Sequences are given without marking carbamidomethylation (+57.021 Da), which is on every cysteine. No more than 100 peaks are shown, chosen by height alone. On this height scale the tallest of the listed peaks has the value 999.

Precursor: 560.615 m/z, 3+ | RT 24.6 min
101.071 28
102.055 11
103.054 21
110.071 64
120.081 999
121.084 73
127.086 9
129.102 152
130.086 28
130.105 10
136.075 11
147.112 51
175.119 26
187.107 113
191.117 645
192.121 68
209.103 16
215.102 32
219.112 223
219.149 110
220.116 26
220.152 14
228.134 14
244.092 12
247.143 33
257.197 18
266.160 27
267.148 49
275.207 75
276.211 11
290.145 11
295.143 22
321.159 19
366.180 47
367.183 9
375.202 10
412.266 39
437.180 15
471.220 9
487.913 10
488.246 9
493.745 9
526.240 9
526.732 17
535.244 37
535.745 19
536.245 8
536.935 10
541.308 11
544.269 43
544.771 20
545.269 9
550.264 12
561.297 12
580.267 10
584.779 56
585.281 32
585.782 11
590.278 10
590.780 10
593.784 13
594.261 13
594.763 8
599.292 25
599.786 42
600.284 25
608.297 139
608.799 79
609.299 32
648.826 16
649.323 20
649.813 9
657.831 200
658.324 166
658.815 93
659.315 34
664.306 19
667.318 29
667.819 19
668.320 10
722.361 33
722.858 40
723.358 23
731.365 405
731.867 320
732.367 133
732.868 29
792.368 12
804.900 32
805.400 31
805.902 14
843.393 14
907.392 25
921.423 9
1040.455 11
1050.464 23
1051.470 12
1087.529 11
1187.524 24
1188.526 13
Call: AFFVQTCREEHKK
How sure: 99%
Alternatives: none
Mods: only the fixed ones | Matched intensity: 81%
Explained peaks:
m/z 147.112: y1
m/z 275.207: y2
m/z 412.266: y3
m/z 541.308: y4
m/z 493.745: y7++
m/z 1087.529: y8
m/z 544.269: y8++
m/z 608.297: y9++
m/z 657.831: y10++
m/z 731.365: y11++
m/z 487.913: y11+++
m/z 804.900: y12++
m/z 536.935: y12+++
m/z 219.112: b2
m/z 366.180: b3
m/z 129.102: y1-H2O
m/z 130.086: y1-NH3
m/z 257.197: y2-H2O
m/z 599.292: y9-H2O++
m/z 599.786: y9-NH3++
m/z 648.826: y10-H2O++
m/z 649.323: y10-NH3++
m/z 722.361: y11-H2O++
m/z 722.858: y11-NH3++
m/z 191.117: a2
m/z 219.149: internal FV-CO
m/z 228.134: internal VQ
m/z 247.143: internal FV
m/z 266.160: internal HK
m/z 267.148: internal FF-CO
m/z 295.143: internal FF
m/z 375.202: internal FVQ
m/z 101.071: imm Q
m/z 102.055: imm E
m/z 110.071: imm H
m/z 120.081: imm F
m/z 121.084: imm F isotope
m/z 130.105: y1-H2O isotope
m/z 192.121: a2 isotope
m/z 220.116: b2 isotope
m/z 220.152: internal FV-CO isotope
m/z 276.211: y2 isotope
m/z 367.183: b3 isotope
m/z 488.246: y11+++ isotope
m/z 544.771: y8++ isotope
m/z 545.269: y8++ 2nd isotope
m/z 600.284: y9-NH3++ isotope
m/z 608.799: y9++ isotope
m/z 609.299: y9++ 2nd isotope
m/z 723.358: y11-NH3++ isotope
m/z 731.867: y11++ isotope
m/z 732.367: y11++ 2nd isotope
m/z 732.868: y11++ 3rd isotope
m/z 805.400: y12++ isotope
m/z 805.902: y12++ 2nd isotope

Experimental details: Derived from Homo sapiens. Precursors were fragmented using HCD.